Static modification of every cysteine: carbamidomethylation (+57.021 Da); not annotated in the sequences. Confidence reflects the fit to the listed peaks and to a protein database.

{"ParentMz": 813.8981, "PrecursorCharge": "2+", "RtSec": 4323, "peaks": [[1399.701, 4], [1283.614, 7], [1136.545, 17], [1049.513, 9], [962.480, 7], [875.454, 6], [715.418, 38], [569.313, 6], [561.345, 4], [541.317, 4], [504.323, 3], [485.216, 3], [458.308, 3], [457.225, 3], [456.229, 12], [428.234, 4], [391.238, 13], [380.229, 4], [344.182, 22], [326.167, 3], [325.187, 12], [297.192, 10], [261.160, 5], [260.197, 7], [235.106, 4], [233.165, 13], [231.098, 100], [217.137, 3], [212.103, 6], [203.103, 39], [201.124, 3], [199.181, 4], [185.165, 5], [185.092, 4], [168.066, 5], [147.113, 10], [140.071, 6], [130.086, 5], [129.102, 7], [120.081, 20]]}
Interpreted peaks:
- y1, 147.113
- y2, 260.197
- y3, 391.238
- y4, 504.323
- y5, 561.345
- y7, 715.418
- y8, 875.454
- y9, 962.480
- y10, 1049.513
- y11, 1136.545
- y12, 1283.614
- b2, 231.098
- b3, 344.182
- y1-H2O, 129.102
- y1-NH3, 130.086
- a2, 203.103
- int. PGG, 212.103
- int. LF-CO, 233.165
- int. FS, 235.106
- int. LF, 261.160
- int. PGGI, 325.187
- int. PGGIM, 456.229
- int. PGGIML, 569.313
- immonium F, 120.081
Leading candidate: TELFSSSCPGGIMLK
Confidence: 99%
Formula: C70H115N17O23S2; Calculated monoisotopic mass: 1625.7793 Da; Share of listed intensity explained: 85%; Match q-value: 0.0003; Measured neutral mass: 1625.782 Da

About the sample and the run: The digest was prepared with trypsin. Spectra from Q Exactive, fragmentation method HCD.